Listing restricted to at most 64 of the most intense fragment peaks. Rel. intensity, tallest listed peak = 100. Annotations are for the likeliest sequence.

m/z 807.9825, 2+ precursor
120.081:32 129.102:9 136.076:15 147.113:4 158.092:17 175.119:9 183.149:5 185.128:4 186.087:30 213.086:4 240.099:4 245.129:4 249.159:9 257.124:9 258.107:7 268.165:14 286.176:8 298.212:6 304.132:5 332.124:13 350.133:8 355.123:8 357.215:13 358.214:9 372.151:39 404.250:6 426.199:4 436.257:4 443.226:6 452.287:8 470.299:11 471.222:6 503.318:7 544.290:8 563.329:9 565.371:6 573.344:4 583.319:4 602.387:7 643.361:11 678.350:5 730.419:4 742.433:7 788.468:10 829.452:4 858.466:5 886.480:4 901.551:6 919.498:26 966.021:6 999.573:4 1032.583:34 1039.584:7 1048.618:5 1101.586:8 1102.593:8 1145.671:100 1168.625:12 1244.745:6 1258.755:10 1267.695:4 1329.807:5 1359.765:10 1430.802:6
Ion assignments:
- 175.12: y1
- 563.33: y4
- 678.35: y5
- 919.50: y7
- 1032.58: y8
- 1145.67: y9
- 573.34: y9(2+)
- 1258.76: y10
- 1329.81: y11
- 286.18: b3
- 357.22: b4
- 470.30: b5
- 158.09: y1-NH3
- 268.17: b3-H2O
- 452.29: b5-H2O
- 565.37: b6-H2O
- 185.13: internal-LA
- 298.21: internal-LAL
- 120.08: imm F
Likeliest peptide: ATLALIILQDQFLR
How sure: 99%
Other contenders: nothing close
Molecular formula: C75H127N19O20
Calculated mass: 1613.9505 Da
Mass error: -0.0 ppm
Intensity explained: 47%
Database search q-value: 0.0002
Precursor neutral mass: 1613.950 Da
Looks chimeric with: NAADVPFLWVVSGIK, 2+, precursor 808.45. Ions: y1 147.11, b2 186.09, b3 257.12, b4 372.15, y4 404.25, b5 471.22, y5 503.32, y6 602.39, y7 788.47, y8 901.55, y9 1048.62, y11 1244.75, y12 1359.77, y13 1430.80

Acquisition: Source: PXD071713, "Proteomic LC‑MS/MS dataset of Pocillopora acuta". Sample source (organism): Pocillopora acuta. The sample: material: whole larvae (pool of 10); time: stage 4 settler. The digestion used trypsin. MS/MS on Q Exactive HF, fragmentation by HCD.